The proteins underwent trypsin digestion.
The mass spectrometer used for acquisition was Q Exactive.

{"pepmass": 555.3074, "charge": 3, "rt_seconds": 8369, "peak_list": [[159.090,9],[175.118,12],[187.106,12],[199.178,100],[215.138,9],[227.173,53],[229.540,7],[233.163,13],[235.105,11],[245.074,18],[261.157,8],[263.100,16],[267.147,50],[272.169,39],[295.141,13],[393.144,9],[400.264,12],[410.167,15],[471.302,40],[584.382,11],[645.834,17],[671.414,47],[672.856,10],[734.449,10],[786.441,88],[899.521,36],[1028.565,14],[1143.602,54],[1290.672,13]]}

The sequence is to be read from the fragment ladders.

Taking the precursor at m/z 555.3074 with its charge of 3+, we get a neutral mass of 1662.900 Da.

In the y series, reading runs from the C-terminus and begins at water plus a proton (19.018):
y1 175.118: +156.100 = R
y2 272.169: +97.051 = P
y3 400.264: +128.095 = K
y4 471.302: +71.038 = A
y5 584.382: +113.080 = L/I
y6 671.414: +87.032 = S
y7 786.441: +115.027 = D
y8 899.521: +113.080 = L/I
y9 1028.565: +129.044 = E
y10 1143.602: +115.037 = D
y11 1290.672: +147.070 = F
MH+ - last y ion: 373.24 = residues left unassigned

Putting the steps together: <373.24>FDELDSLAKPR. This is not a full sequence. L stands for leucine or isoleucine, which have the same mass.

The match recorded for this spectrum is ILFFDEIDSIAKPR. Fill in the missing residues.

373.24: ILF, 373.237 by calculation
The peptide's calculated mass is 1662.898 Da.

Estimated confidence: firm
Peak annotations: 175.118 (y1); 199.178 (a2); 227.173 (b2); 233.163 (internal-LF-CO); 235.105 (internal-FD-CO); 245.074 (internal-DE); 261.157 (internal-LF); 263.100 (internal-FD); 267.147 (internal-FF-CO); 272.169 (y2); 295.141 (internal-FF); 400.264 (y3); 410.167 (internal-FFD); 471.302 (y4); 584.382 (y5); 645.834 (y11^2); 671.414 (y6); 786.441 (y7); 899.521 (y8); 1028.565 (y9); 1143.602 (y10); 1290.672 (y11)